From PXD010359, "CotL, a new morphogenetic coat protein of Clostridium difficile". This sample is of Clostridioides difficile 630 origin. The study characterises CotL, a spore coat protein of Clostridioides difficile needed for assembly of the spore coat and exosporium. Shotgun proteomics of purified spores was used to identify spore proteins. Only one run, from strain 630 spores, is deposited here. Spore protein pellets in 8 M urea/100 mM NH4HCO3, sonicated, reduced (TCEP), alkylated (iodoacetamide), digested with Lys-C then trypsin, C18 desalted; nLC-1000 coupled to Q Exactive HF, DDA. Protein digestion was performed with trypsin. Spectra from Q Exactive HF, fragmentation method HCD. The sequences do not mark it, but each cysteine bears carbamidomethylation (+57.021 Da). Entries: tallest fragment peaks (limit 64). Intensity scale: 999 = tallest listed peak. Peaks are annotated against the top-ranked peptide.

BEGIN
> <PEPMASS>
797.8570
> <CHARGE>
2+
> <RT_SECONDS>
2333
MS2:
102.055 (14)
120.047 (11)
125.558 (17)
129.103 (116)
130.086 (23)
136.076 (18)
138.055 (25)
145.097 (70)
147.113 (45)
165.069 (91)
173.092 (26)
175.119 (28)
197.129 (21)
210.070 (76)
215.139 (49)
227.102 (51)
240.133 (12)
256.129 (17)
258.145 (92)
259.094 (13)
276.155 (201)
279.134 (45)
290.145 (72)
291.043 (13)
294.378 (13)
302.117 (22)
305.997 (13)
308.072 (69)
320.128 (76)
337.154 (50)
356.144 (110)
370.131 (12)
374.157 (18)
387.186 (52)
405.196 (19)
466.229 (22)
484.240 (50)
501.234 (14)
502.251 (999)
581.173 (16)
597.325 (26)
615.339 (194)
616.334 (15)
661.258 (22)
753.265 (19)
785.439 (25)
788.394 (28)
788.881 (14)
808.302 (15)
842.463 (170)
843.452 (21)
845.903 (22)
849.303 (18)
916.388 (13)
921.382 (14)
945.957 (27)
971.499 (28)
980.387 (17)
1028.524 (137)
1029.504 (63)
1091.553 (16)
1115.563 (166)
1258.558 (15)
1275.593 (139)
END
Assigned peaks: 147.11 is y1 +K, 276.16 is y2 +E, 405.20 is y3 +E, 502.25 is y4 +P, 615.34 is y5 +L, 785.44 is y7 +GI, 842.46 is y8 +G, 971.50 is y9 +E, 1028.52 is y10 +G, 1115.56 is y11 +S, 1275.59 is y12 +C, 173.09 is b2 +TA, 320.13 is b3 +M(ox), 753.27 is b7, 980.39 is b10 +GGI, 129.10 is y1-H2O, 130.09 is y1-NH3, 258.15 is y2-H2O, 387.19 is y3-H2O, 484.24 is y4-H2O, 597.33 is y5-H2O, 1258.56 is y12-NH3, 256.13 is b3-CH4SO, 302.12 is b3-H2O, 849.30 is b9-H2O, 916.39 is b10-CH4SO, 145.10 is a2, 227.10 is int PE, 259.09 is int EE, 308.07 is int M(ox)C, 356.14 is int PEE, 102.06 is immonium E
ID: TAM(ox)CSGEGGILPEEK (confidence 99%)
Monoisotopic mass: 1593.7015 Da
Error: -1.3 ppm
Cleavages seen: 12 of 14
Organism: Clostridioides difficile
Order not shown by the fragments: T1-A2, G9-I10